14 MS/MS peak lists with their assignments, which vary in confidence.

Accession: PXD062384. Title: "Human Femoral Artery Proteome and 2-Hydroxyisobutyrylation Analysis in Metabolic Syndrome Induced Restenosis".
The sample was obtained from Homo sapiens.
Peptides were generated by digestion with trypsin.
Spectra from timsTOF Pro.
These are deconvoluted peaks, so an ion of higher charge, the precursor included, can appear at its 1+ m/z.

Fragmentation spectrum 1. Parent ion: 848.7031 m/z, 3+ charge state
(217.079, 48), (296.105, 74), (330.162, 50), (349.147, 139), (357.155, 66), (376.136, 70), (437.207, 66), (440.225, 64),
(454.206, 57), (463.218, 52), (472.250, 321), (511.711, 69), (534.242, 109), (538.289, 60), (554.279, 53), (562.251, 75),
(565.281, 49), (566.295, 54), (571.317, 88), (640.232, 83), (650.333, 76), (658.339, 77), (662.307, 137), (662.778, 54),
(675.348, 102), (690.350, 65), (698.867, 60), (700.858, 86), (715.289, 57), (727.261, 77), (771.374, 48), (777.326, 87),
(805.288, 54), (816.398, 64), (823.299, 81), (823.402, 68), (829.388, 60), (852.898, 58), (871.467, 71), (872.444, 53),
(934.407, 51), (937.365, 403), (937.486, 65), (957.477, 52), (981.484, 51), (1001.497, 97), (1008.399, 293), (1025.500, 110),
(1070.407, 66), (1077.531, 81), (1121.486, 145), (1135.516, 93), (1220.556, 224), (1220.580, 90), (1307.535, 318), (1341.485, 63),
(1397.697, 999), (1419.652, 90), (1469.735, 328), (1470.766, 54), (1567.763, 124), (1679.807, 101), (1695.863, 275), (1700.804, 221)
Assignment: SQC[Carbamidomethyl]TYSNPEGTVVLAC[Carbamidomethyl]DQAQC[Carbamidomethyl]R 90%
Calculated monoisotopic mass: 2543.0839 Da
Cleavages seen: 10 of 21
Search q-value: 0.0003
Taxon: Homo sapiens
Explained peaks:
| m/z | ion |
|---|---|
| 937.365 | y7+ |
| 1307.535 | b12-NH3+ |
| 1008.399 | y8+ |
| 1220.556 | y10+ |
| 1121.486 | y9+ |
| 662.307 | y5+ |
| 534.242 | y4+ |
| 777.326 | y6+ |
| 640.232 | b5+ |
| 823.299 | b7-H2O+ |
| 727.261 | b6+ |
| 376.136 | b3+ |

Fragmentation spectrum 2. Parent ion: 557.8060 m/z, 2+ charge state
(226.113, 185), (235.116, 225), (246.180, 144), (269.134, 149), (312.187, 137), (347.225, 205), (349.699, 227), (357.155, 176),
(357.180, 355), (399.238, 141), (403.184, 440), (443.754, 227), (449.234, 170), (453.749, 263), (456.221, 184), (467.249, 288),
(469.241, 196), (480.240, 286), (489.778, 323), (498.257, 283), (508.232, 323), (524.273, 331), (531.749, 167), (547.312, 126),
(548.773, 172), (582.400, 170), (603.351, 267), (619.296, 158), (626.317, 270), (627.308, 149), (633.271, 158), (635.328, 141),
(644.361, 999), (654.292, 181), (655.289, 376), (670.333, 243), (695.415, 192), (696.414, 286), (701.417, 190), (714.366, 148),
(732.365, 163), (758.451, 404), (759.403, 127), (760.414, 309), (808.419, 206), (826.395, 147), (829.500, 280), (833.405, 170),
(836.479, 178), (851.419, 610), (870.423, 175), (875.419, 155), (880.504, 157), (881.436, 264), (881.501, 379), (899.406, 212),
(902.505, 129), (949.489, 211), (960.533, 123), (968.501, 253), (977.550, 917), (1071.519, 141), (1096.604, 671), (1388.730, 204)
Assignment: HPWSFLTVK 99%
Calculated monoisotopic mass: 1113.5971 Da
Cleavages seen: 7 of 8
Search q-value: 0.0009
Taxon: Homo sapiens
Explained peaks:
| m/z | ion |
|---|---|
| 977.550 | y8+ |
| 851.419 | b7-H2O+ |
| 403.184 | b3-H2O+ |
| 655.289 | b5+ |
| 508.232 | b4+ |
| 968.501 | b8+ |
| 235.116 | b2+ |
| 347.225 | y3+ |
| 880.504 | y7+ |
| 246.180 | y2+ |
| 960.533 | y8-NH3+ |

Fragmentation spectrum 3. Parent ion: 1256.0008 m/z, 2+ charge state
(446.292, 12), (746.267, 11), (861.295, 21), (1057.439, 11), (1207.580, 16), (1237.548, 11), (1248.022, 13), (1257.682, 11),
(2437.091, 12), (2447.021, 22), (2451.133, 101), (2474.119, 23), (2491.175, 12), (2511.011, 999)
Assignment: GPDEAM[Oxidation]EDGEEGSDDEAEWVVTK 60%
Explained peaks:
| m/z | ion |
|---|---|
| 2511.011 | parent+ |
| 861.295 | b8+ |
| 446.292 | y4+ |
| 746.267 | b7+ |

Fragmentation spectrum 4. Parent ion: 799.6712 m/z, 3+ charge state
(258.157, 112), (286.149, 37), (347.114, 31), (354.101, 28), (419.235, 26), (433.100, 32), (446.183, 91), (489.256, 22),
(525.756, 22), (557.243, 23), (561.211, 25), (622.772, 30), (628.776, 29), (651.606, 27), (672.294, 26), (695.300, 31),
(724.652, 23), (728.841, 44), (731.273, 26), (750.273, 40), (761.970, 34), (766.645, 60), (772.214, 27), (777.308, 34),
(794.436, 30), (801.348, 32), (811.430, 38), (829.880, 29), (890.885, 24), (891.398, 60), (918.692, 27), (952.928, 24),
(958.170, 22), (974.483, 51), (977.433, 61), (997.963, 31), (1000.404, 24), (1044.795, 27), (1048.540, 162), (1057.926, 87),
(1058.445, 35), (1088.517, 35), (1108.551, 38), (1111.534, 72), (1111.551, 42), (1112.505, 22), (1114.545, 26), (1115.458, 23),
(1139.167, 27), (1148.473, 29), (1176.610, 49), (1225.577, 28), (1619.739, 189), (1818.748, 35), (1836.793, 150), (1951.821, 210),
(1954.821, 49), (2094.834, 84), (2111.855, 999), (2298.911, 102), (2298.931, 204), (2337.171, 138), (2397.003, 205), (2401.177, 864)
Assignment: VWC[Carbamidomethyl]DGC[Carbamidomethyl]YDMVHYGHSNQLR 90%
Calculated monoisotopic mass: 2395.9885 Da
Cleavages seen: 9 of 18
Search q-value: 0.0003
Taxon: Homo sapiens
Explained peaks:
| m/z | ion |
|---|---|
| 2111.855 | y17+ |
| 1951.821 | y16+ |
| 2397.003 | parent+ |
| 1619.739 | y13+ |
| 1836.793 | y15+ |
| 258.157 | a2+ |
| 446.183 | b3+ |
| 2094.834 | y17-NH3+ |
| 1111.534 | y9+ |
| 766.645 | y18+++ |
| 974.483 | y8+ |
| 728.841 | y12++ |
| 811.430 | y7+ |
| 561.211 | b4+ |

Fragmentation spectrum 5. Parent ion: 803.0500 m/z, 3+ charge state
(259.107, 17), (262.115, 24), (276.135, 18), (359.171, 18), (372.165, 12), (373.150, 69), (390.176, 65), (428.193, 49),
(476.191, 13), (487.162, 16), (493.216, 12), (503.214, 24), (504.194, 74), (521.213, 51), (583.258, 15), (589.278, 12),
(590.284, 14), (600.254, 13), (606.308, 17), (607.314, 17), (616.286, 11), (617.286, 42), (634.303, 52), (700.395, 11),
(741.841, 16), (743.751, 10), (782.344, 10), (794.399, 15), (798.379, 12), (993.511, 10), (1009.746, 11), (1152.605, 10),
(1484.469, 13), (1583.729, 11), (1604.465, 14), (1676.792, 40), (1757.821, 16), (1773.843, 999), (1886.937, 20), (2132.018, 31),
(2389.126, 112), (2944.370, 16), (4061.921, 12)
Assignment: QFNMIPPVC[Carbamidomethyl]EQAEYHLFQR 90%
Calculated monoisotopic mass: 2406.1249 Da
Cleavages seen: 6 of 18
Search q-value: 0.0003
Taxon: Homo sapiens
Explained peaks:
| m/z | ion |
|---|---|
| 1773.843 | y14+ |
| 504.194 | b4-NH3+ |
| 373.150 | b3-NH3+ |
| 390.176 | b3+ |
| 634.303 | b5+ |
| 521.213 | b4+ |
| 617.286 | b5-NH3+ |
| 1676.792 | y13+ |
| 2132.018 | y17+ |
| 503.214 | b4-H2O+ |
| 1886.937 | y15+ |
| 276.135 | b2+ |
| 259.107 | b2-NH3+ |
| 606.308 | a5+ |
| 583.258 | internal-PPVC[Carbamidomethyl]E |
| 372.165 | b3-H2O+ |
| 616.286 | b5-H2O+ |
| 700.395 | y5+ |

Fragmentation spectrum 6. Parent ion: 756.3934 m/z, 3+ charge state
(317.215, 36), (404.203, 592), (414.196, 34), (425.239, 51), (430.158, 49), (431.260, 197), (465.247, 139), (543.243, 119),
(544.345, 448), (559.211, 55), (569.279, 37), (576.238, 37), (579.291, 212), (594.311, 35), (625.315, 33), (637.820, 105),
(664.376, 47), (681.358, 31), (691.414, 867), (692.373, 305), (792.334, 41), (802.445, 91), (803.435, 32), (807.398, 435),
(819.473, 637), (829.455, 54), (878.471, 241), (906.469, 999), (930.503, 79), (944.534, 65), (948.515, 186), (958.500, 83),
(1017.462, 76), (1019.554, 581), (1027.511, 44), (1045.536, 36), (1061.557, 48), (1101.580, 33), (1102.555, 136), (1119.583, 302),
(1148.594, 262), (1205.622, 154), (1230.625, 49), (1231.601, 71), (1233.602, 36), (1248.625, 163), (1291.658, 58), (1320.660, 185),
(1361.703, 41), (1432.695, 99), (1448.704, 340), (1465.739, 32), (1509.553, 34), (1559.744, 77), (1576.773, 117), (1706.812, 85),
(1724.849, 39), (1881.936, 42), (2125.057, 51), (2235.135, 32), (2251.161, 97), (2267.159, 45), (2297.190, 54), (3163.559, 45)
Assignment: EFSRSSLFFLFKESGVC[Carbamidomethyl]VK 40%; EFSRSSLFFFLKESGVC[Carbamidomethyl]VK 20%
Explained peaks for the leading candidate:
| m/z | ion |
|---|---|
| 906.469 | y8+ |
| 404.203 | b7++ |
| 807.398 | b7+ |
| 2267.159 | parent+ |
| 1361.703 | b11+ |

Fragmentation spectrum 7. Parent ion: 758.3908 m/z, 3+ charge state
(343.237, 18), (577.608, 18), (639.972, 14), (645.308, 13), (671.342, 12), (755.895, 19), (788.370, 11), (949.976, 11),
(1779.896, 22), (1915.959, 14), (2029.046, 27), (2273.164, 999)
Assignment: LMLHMHVDRDPQEQVTPVK 60%
Explained peaks:
| m/z | ion |
|---|---|
| 2273.164 | parent+ |
| 2029.046 | y17+ |
| 755.895 | y13++ |
| 343.237 | y3+ |
| 1915.959 | y16+ |
| 949.976 | y16-NH3++ |

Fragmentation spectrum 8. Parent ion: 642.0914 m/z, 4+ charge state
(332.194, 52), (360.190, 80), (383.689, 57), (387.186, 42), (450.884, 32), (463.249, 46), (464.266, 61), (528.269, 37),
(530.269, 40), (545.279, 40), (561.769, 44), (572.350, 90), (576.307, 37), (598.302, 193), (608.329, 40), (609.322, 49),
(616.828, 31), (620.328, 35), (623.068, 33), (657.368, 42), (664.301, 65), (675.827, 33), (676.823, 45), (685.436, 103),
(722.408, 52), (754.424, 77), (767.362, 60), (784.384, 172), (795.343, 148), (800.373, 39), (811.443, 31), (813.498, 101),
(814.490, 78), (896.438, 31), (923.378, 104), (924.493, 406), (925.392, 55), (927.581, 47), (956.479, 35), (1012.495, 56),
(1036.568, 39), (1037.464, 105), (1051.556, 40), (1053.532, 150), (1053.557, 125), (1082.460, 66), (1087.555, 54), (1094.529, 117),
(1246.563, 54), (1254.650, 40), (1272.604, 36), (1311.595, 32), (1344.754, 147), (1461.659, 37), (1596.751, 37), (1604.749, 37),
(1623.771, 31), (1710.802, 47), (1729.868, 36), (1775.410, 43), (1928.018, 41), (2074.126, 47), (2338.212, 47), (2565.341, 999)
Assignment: NLEHLTHGGYVESTTLQIRPATK 90%
Calculated monoisotopic mass: 2564.3347 Da
Cleavages seen: 8 of 22
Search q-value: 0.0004
Taxon: Homo sapiens
Explained peaks:
| m/z | ion |
|---|---|
| 2565.341 | parent+ |
| 1344.754 | y12+ |
| 685.436 | y6+ |
| 813.498 | y7+ |
| 572.350 | y5+ |
| 722.408 | y13++ |
| 2338.212 | y21+ |
| 561.769 | b10++ |
| 1036.568 | y19++ |
| 675.827 | b12++ |
| 450.884 | b12+++ |

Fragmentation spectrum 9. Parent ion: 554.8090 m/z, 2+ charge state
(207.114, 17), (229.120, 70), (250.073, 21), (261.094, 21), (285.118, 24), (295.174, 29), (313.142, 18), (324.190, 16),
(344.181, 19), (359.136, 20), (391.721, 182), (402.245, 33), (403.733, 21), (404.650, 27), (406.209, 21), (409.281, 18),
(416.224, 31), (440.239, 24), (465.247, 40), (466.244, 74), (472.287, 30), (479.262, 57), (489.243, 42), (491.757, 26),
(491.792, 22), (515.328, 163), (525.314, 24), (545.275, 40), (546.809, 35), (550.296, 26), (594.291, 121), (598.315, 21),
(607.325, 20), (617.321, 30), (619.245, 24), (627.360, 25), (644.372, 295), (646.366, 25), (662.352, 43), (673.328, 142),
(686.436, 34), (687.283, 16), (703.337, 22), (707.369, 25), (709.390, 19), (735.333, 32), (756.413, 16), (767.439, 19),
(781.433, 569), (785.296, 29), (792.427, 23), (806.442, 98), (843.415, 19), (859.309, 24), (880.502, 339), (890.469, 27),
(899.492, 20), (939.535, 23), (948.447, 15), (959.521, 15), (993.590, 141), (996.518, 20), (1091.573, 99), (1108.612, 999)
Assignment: DLVHELVQR 99%
Calculated monoisotopic mass: 1107.6037 Da
Cleavages seen: 7 of 8
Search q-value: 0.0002
Taxon: Homo sapiens
Explained peaks:
| m/z | ion |
|---|---|
| 1108.612 | parent+ |
| 781.433 | y6+ |
| 880.502 | y7+ |
| 644.372 | y5+ |
| 515.328 | y4+ |
| 993.590 | y8+ |
| 594.291 | b5+ |
| 806.442 | b7+ |
| 229.120 | b2+ |
| 479.262 | internal-LVHE |
| 465.247 | b4+ |
| 402.245 | y3+ |
| 707.369 | b6+ |

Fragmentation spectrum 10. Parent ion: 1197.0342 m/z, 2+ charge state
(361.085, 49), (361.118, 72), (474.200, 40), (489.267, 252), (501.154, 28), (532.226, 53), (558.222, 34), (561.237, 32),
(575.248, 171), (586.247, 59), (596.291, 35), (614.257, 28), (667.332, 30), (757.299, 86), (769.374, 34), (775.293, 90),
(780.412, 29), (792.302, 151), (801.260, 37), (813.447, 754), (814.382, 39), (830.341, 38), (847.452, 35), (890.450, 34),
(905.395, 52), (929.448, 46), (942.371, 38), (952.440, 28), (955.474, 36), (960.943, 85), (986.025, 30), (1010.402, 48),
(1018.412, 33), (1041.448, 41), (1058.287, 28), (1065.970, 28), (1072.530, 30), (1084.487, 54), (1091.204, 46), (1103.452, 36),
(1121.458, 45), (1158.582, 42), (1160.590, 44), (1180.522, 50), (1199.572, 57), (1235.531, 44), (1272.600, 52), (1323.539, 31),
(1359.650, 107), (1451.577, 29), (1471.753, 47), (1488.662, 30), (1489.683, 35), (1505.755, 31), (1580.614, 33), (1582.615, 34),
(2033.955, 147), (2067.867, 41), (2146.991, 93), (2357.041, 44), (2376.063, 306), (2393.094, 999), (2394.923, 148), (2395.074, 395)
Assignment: DMNLTGC[Carbamidomethyl]LESGGSEEPGGIGVGEK 99%
Calculated monoisotopic mass: 2392.0523 Da
Cleavages seen: 11 of 23
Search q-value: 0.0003
Taxon: Homo sapiens
Explained peaks:
| m/z | ion |
|---|---|
| 813.447 | y9+ |
| 489.267 | y5+ |
| 575.248 | b5+ |
| 792.302 | b7+ |
| 1359.650 | y15+ |
| 2146.991 | y22+ |
| 361.118 | b3+ |
| 905.395 | b8+ |
| 1272.600 | y14+ |
| 1121.458 | b10+ |
| 474.200 | b4+ |
| 1103.452 | b10-H2O+ |
| 558.222 | b5-NH3+ |
| 1580.614 | b15+ |
| 1488.662 | y16+ |
| 1451.577 | b14+ |
| 614.257 | b6-H2O+ |

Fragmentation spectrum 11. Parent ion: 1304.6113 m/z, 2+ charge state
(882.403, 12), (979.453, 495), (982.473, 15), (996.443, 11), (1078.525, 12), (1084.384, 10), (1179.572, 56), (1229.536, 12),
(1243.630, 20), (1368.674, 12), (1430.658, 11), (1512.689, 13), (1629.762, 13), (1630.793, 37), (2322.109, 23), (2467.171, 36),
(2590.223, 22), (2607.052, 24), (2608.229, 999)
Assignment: AASGPGPEQEASFTVTVPPSEGSSYR 60%
Explained peaks:
| m/z | ion |
|---|---|
| 2608.229 | parent+ |
| 979.453 | y9+ |
| 1179.572 | y11+ |
| 2322.109 | y22+ |
| 1512.689 | b16-H2O+ |
| 1078.525 | y10+ |
| 1229.536 | b13+ |
| 882.403 | y8+ |

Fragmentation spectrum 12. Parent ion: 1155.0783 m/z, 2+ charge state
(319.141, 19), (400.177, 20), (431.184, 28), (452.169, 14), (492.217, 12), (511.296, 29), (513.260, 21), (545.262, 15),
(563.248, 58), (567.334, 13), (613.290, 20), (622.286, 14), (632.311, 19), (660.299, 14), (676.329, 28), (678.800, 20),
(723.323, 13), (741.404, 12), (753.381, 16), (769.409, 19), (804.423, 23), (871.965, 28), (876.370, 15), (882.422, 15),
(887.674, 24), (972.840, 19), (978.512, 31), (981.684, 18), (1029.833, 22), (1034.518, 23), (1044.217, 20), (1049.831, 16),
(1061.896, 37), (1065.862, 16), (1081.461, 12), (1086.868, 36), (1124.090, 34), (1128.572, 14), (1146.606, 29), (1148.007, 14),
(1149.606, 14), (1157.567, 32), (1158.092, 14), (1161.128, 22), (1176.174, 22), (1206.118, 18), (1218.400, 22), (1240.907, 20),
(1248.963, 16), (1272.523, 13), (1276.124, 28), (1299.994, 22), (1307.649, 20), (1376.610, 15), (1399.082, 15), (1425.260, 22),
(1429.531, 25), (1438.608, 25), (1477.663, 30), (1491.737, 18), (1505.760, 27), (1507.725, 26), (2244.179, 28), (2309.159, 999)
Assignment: LDGNYLKPPIPLDLM[Oxidation]MC[Carbamidomethyl]FR 35%; LDGNYLKPPIPLDLMM[Oxidation]C[Carbamidomethyl]FR 25%
Explained peaks for the leading candidate:
| m/z | ion |
|---|---|
| 2309.159 | parent+ |
| 563.248 | b5+ |
| 676.329 | b6+ |
| 1505.760 | y12+ |
| 804.423 | b7+ |
| 400.177 | b4+ |
| 753.381 | y12++ |

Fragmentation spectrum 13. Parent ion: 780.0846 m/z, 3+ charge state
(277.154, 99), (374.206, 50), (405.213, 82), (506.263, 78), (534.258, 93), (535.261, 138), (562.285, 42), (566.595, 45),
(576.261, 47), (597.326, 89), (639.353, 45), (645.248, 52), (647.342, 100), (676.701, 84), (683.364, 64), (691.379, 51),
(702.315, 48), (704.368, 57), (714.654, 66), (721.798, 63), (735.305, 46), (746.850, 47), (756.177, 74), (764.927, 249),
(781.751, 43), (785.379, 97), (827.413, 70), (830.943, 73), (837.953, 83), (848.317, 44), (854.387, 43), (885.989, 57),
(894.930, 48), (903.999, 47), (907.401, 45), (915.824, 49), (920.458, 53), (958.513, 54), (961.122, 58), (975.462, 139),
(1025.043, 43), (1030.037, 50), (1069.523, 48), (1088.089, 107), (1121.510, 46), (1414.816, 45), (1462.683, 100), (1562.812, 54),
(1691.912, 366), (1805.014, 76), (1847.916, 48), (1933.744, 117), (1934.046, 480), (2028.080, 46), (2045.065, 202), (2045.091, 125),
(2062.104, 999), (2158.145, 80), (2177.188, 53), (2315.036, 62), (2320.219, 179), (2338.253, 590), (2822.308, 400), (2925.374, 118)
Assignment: YLQEIYNSNNQKIVNLKEK 90%
Calculated monoisotopic mass: 2337.2329 Da
Cleavages seen: 7 of 18
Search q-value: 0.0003
Taxon: Homo sapiens
Explained peaks:
| m/z | ion |
|---|---|
| 2062.104 | y17+ |
| 2338.253 | parent+ |
| 1934.046 | y16+ |
| 1691.912 | y14+ |
| 764.927 | y13++ |
| 2045.065 | y17-NH3+ |
| 2045.091 | b17-H2O+ |
| 1088.089 | y18++ |
| 647.342 | b5+ |
| 277.154 | b2+ |
| 534.258 | b4+ |
| 837.953 | y14-NH3++ |
| 405.213 | b3+ |
| 2158.145 | y18-NH3+ |
| 506.263 | a4+ |
| 1805.014 | y15+ |
| 958.513 | y16-H2O++ |
| 1414.816 | y12+ |

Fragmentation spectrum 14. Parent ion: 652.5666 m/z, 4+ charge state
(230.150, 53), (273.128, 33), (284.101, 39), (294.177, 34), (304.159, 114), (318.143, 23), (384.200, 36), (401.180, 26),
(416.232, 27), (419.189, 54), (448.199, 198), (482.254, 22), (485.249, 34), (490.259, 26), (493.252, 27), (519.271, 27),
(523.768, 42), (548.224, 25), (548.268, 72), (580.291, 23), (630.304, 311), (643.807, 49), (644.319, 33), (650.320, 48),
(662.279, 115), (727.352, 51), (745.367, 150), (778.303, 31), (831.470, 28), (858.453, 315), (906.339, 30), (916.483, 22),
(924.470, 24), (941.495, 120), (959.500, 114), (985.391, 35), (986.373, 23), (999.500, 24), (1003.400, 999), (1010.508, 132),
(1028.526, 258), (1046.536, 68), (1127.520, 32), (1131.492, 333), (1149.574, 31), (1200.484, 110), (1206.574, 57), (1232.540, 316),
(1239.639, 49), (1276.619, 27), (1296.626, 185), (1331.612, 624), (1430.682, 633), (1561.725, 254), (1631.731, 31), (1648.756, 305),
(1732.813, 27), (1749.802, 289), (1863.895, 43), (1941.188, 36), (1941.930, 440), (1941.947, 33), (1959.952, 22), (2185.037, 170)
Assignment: YHFVTPLTSMVVTKPEDNEDER 99%
Calculated monoisotopic mass: 2606.2323 Da
Cleavages seen: 15 of 21
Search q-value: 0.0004
Taxon: Homo sapiens
Explained peaks:
| m/z | ion |
|---|---|
| 1003.400 | y8+ |
| 1430.682 | y12+ |
| 1331.612 | y11+ |
| 1941.930 | y17-H2O+ |
| 1131.492 | y9+ |
| 1232.540 | y10+ |
| 858.453 | b7+ |
| 630.304 | b5-H2O+ |
| 1648.756 | y14+ |
| 1749.802 | y15+ |
| 1028.526 | b9-H2O+ |
| 1561.725 | y13+ |
| 448.199 | b3+ |
| 745.367 | b6+ |
| 941.495 | b8-H2O+ |
| 662.279 | y5+ |
| 304.159 | y2+ |
| 959.500 | b8+ |
| 1046.536 | b9+ |
| 419.189 | y3+ |
| 230.150 | internal-TK |
| 727.352 | b6-H2O+ |
| 523.768 | b9++ |
| 985.391 | y8-H2O+ |
| 485.249 | internal-HFVT |
| 1631.731 | y14-NH3+ |
| 906.339 | y7+ |
| 401.180 | y3-H2O+ |
| 580.291 | b10-H2O++ |
| 986.373 | y8-NH3+ |
| 1959.952 | y17+ |